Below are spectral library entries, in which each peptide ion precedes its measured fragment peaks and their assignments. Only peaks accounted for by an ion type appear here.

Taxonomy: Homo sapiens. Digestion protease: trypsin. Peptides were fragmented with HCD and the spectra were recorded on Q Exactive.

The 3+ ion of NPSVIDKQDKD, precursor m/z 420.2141
134.045	26	y1
159.113	38	internal-SV-CO
167.081	16	internal-PS-H2O
185.092	15	internal-PS
187.108	17	internal-SV
244.129	20	y2-H2O
262.139	21	y2
317.163	34	y5++
366.163	18	y6-NH3++
374.677	69	y6++
377.167	24	y3
382.200	21	y10+++
422.706	16	y7-NH3++
431.219	100	y7++
487.214	27	y4-H2O
488.196	23	y4-NH3
505.224	27	y4
524.268	16	y9++
615.309	20	y5-H2O
633.318	24	y5
748.345	43	y6
861.429	34	y7
Estimated probability: 0.99

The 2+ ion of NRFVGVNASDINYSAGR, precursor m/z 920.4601
175.119	30	y1
214.118	6	internal-VN
254.125	26	b2-NH3
271.151	16	b2
303.177	5	y3
401.193	15	b3-NH3
673.374	9	b6
780.397	76	y7
895.421	5	y8
911.445	30	precursor-H2O++
911.946	100	precursor-NH3++
982.459	11	y9
1053.489	11	y10
1060.514	72	b10
1167.539	27	y11
1173.600	5	b11
1287.639	6	b12
1323.626	31	y13
1422.692	16	y14
1569.761	16	y15
1570.760	20	y15 isotope
Estimated probability: 0.99

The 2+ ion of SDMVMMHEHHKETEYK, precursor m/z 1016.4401
104.053	43	immonium M
110.071	17	immonium H
129.102	24	y1-H2O
147.113	19	y1
310.176	71	y2
334.106	100	b3
433.175	69	b4
540.266	49	y4
564.214	40	b5
651.296	22	y5-H2O
669.310	62	y5
734.833	21	y11++
797.401	46	y6
800.355	33	y12++
832.313	33	b7
849.888	18	y13++
852.849	24	b14-H2O++
861.854	56	b14++
915.410	43	y14++
934.462	55	y7
943.384	49	b15++
961.356	45	b8
1007.433	58	precursor-H2O++
1007.933	85	precursor-NH3++
1070.416	17	a9
1071.522	62	y8
1098.410	32	b9
1200.561	40	y9
1235.475	36	b10
1337.623	60	y10
1363.573	25	b11
1468.663	32	y11
1474.598	21	b12-H2O
1599.705	31	y12
Estimated probability: 0.99

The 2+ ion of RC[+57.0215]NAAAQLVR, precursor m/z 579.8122
158.092	8	y1-NH3
175.119	37	y1
257.161	10	y2-NH3
571.297	100	precursor-NH3++
573.255	8	b5
644.292	9	b6
772.350	30	b7
842.484	11	y8
857.438	10	a8
885.435	20	b8
956.508	18	a9
984.502	22	b9
1002.513	21	y9
Estimated probability: 0.99

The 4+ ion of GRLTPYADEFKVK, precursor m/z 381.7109
120.081	30	immonium F
129.102	80	y1-H2O
130.086	25	y1-NH3
136.075	100	immonium Y
147.113	38	y1
187.071	20	internal-AD
197.103	69	b2-NH3
207.113	39	internal-YA-CO
214.130	76	b2
214.634	17	b4++
233.128	53	internal-PY-CO
235.108	16	internal-YA
245.076	14	internal-DE
246.181	22	y2
254.155	20	b5-H2O++
261.124	14	internal-PY
263.161	17	b5++
276.170	22	internal-FK
299.219	26	a3
316.113	15	internal-ADE
316.691	14	y5-H2O++
327.213	38	b3
366.194	15	y9+++
374.276	21	y3
400.266	28	a4
410.250	26	b4-H2O
418.728	23	y7++
428.261	88	b4
521.343	37	y4
650.385	29	y5
765.412	49	y6
836.450	48	y7
999.513	24	y8
Estimated probability: 0.99

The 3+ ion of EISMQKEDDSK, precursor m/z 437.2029
101.071	21	immonium Q
102.055	28	a1
104.053	15	immonium M
129.102	100	y1-H2O
130.086	28	y1-NH3
147.113	40	y1
215.139	34	a2
225.124	13	b2-H2O
234.145	63	y2
312.154	14	b3-H2O
416.196	12	y7-H2O++
416.688	22	y7-NH3++
464.196	10	y4
534.236	22	y9++
593.240	19	y5
721.336	25	y6
832.371	14	y7-NH3
849.389	10	y7
Estimated probability: 0.99